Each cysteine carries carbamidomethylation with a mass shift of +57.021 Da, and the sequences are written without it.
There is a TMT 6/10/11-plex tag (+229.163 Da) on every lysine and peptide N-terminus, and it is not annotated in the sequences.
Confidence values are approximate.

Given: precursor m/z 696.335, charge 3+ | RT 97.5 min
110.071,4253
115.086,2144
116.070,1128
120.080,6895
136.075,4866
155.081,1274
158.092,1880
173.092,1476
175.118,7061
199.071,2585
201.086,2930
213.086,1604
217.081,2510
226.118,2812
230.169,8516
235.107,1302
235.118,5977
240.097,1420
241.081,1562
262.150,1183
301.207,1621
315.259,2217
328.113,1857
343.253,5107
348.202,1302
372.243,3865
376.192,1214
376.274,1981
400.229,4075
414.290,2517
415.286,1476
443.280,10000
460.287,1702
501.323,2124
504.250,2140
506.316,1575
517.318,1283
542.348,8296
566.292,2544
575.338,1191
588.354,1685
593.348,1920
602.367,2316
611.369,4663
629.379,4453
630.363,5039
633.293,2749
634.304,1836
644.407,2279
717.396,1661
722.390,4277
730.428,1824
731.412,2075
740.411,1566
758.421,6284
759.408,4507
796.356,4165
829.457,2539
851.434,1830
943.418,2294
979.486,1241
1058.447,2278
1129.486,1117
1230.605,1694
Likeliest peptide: AAAVSEAEADFYEQNSR [very high]
PTMs: only the fixed ones | Chemical formula: C86[13C]4H136N23[15N]O33 | Calculated monoisotopic mass: 2085.9806 Da | Source protein: Alpha-N-acetylglucosaminidase (NAGLU, P54802) | Protein positions: 627-643
What each peak is:
443.280	b3
230.169	whole tag
542.348	b4
175.118	y1
120.080	imm F
758.421	b6
136.075	imm Y
611.369	b5-H2O
629.379	b5
796.356	y6
372.243	b2
201.086	int(EA)
633.293	y5
199.071	int(SE-H2O)
829.457	b7
217.081	int(SE)
943.418	y7
1058.447	y8
504.250	y4
158.092	y1-NH3
730.428	a6
301.207	b1
740.411	b6-H2O
173.092	int(EA-CO)
415.286	a3
376.192	y3
262.150	y2
1129.486	y9
Further peaks fit a co-eluting peptide: LASEEPPDDEEALATIR, charge 3, m/z 695.69; its peaks: b2 414.290, y4 460.287, b3 501.323, b4 630.363, y6 644.407, b5 759.408

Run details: The sample comes from Homo sapiens. Experimental condition: strain: KKU-100; material: biliary tract cancer cells; extract: whole proteome. Proteins were subjected to digestion with trypsin. Instrument of acquisition: Q Exactive.